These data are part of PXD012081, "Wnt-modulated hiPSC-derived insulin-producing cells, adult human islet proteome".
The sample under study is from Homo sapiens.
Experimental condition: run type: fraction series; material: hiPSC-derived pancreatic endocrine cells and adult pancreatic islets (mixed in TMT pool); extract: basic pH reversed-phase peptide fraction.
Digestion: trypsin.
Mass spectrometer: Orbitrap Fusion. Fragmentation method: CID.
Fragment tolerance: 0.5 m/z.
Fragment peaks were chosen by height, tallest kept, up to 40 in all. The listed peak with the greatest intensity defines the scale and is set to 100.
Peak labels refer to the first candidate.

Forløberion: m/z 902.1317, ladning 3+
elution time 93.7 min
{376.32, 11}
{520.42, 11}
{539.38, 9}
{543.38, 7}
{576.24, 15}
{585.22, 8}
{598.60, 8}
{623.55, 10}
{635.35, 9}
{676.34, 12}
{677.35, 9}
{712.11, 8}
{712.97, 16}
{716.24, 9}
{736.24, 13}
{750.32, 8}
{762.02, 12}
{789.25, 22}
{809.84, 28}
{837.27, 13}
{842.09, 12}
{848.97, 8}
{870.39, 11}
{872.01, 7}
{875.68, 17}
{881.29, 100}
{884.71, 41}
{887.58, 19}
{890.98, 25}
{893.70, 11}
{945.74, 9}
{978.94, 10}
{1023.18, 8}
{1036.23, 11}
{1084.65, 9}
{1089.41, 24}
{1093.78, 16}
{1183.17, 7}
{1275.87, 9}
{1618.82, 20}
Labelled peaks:
  376.32 y1
  539.38 y2
  676.34 y3
  789.25 y4
  576.24 b3
  736.24 b11++
  837.27 b13++
Peptide call: [+229.1629]-SC[+57.0215]VPLNTNELNSNENIHYK[+229.1629]
Reliability: fairly high, 90%
Mods: a TMT 6/10/11-plex tag on the N-terminus, carbamidomethylation on C2 and a TMT 6/10/11-plex tag on K19 | Error: +1.5 ppm | Bonds covered: 7 of 18 | Source protein: Calmodulin-regulated spectrin-associated protein 2 (CAMSAP2, Q08AD1) | Residues: 511-529